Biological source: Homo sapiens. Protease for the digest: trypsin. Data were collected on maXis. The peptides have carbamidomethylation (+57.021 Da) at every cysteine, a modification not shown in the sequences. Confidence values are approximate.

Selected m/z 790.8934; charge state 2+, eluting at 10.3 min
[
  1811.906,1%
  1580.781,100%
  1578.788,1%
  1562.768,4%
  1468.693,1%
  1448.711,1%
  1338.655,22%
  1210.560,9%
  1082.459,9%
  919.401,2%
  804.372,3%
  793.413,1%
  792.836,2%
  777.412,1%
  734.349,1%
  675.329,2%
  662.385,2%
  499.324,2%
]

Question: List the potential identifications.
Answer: IEKKYDEELEER
Est. probability: 99%
Runners-up: -

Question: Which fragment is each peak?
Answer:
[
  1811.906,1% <none>
  1580.781,100% <precursor>
  1578.788,1% <none>
  1562.768,4% <none>
  1468.693,1% <none>
  1448.711,1% <none>
  1338.655,22% <y10>
  1210.560,9% <y9>
  1082.459,9% <y8>
  919.401,2% <y7>
  804.372,3% <y6>
  793.413,1% <none>
  792.836,2% <none>
  777.412,1% <b6>
  734.349,1% <y11++>
  675.329,2% <y5>
  662.385,2% <b5>
  499.324,2% <b4>
]

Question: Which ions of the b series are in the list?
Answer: b4, b5 and b6.

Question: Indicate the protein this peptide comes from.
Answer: Transgelin (TAGLN, Q01995), residues 18 to 29.

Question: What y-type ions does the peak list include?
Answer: y5, y6, y7, y8, y9, y10 and y11.